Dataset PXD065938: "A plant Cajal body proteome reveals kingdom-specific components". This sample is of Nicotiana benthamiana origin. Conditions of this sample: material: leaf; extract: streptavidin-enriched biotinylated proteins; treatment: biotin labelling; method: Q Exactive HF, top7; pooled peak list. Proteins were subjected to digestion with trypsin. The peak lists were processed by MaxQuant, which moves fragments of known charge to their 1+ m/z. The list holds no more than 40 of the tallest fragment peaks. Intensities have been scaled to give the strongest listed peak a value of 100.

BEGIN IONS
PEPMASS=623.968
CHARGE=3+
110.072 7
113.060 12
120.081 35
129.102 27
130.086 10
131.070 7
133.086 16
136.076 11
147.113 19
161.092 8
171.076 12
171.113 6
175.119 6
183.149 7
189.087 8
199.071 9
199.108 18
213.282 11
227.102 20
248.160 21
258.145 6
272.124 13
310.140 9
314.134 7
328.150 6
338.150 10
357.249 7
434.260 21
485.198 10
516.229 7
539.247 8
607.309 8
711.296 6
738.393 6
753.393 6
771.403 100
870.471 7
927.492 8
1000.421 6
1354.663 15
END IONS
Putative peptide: TSTPEPTDNGVFW[Trp->Kynurenin]SVTK, probability 90%
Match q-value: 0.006
Fragment assignments: 147.11: y1 | 248.16: y2 | 434.26: y4 | 771.40: y6 | 870.47: y7 | 927.49: y8 | 1354.66: y12 | 189.09: b2 | 516.23: b5 | 1000.42: b10 | 129.10: y1-H2O | 130.09: y1-NH3 | 607.31: y5-NH3 | 753.39: y6-H2O | 171.08: b2-H2O | 272.12: b3-H2O | 161.09: a2 | 171.11: internal TP-CO | 199.11: internal TP | 227.10: internal PE | 310.14: internal TPE-H2O | 314.13: internal PTD | 328.15: internal TPE | 338.15: internal FW[Trp->Kynurenin] | 485.20: internal PTDNG | 120.08: imm F